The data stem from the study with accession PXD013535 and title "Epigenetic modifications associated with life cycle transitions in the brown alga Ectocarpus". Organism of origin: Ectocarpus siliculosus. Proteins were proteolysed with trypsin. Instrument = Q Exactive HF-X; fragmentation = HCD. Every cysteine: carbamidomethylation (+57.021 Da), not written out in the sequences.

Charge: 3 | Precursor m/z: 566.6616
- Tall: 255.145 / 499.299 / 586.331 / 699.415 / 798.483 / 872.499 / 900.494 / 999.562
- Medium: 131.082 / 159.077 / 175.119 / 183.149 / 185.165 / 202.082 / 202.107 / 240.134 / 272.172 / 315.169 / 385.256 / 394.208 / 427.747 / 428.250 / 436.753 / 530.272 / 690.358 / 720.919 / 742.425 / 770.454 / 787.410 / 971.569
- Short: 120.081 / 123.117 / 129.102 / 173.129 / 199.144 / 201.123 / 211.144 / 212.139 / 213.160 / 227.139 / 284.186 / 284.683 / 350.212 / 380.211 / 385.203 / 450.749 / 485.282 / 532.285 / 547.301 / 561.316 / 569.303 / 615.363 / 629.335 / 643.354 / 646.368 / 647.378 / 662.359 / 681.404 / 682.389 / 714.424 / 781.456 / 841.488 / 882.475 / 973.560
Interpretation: GTVFREPIVISNIPR [0.99]
Modified residues: none
Calculated monoisotopic mass: 1696.9624 Da
Error: +0.3 ppm
Protein match: Isocitrate dehydrogenase [NADP] (Esi_0048_0101, D7G2Q2)
Residues: 147-161
Organism: Ectocarpus siliculosus
What each peak is: 120.081 imm. F, 131.082 a2, 159.077 b2, 173.129 int. TV-CO, 175.119 y1, 183.149 int. PI-CO, 185.165 int. IV-CO, 201.123 int. TV, 202.082 int. SN, 211.144 int. PI, 213.160 int. IV, 240.134 b3-H2O, 255.145 y2-NH3, 272.172 y2, 350.212 y6^2, 385.203 b7-H2O^2, 385.256 y3, 394.208 b7^2, 428.250 int. ISNI, 450.749 b8^2, 499.299 y4, 530.272 int. FREP, 532.285 int. VFRE, 561.316 b5, 569.303 y5-NH3, 586.331 y5, 662.359 a6, 681.404 y6-H2O, 682.389 y6-NH3, 690.358 b6, 699.415 y6, 720.919 y12^2, 770.454 y13^2, 781.456 y7-NH3, 787.410 b7, 798.483 y7, 872.499 a8, 900.494 b8, 971.569 a9, 999.562 b9